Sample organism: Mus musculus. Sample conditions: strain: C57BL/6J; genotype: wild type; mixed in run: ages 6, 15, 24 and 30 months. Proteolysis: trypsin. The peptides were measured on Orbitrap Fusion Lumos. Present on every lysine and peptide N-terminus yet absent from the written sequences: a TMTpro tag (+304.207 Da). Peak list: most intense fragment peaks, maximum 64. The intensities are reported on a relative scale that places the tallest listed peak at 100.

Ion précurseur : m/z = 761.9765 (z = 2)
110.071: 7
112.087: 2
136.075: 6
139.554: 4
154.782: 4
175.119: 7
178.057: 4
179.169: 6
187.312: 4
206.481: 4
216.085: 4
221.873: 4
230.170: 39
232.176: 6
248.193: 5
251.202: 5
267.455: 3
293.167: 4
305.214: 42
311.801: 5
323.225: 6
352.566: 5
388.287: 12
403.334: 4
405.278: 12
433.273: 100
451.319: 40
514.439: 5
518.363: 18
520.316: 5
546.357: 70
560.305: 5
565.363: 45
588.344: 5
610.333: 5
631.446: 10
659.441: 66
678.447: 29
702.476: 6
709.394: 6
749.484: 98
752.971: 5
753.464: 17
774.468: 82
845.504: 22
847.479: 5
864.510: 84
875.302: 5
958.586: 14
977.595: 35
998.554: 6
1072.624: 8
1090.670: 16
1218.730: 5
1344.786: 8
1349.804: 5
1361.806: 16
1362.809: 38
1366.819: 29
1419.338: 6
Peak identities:
y1 451.319
y2 565.363
y3 678.447
y4 749.484
y5 864.510
y6 977.595
y7 1090.670
b1 433.273
b2 546.357
b3 659.441
b4 774.468
b5 845.504
b6 958.586
b7 1072.624
y5-NH3 847.479
a1 405.278
a2 518.363
a3 631.446
precursor-H2O++ 752.971
precursor-NH3++ 753.464
tag ion 305.214
Sequence: QIIDAINK
Confidence: 99%
Competing matches: none in contention
Monoisotopic mass: 1521.9376 Da
Error: +0.6 ppm
Share of listed intensity explained: 73%
Cleavages seen: 7 of 7
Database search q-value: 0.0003
Species: Mus musculus
Measured neutral mass: 1521.938 Da
Stretches of unproven order: none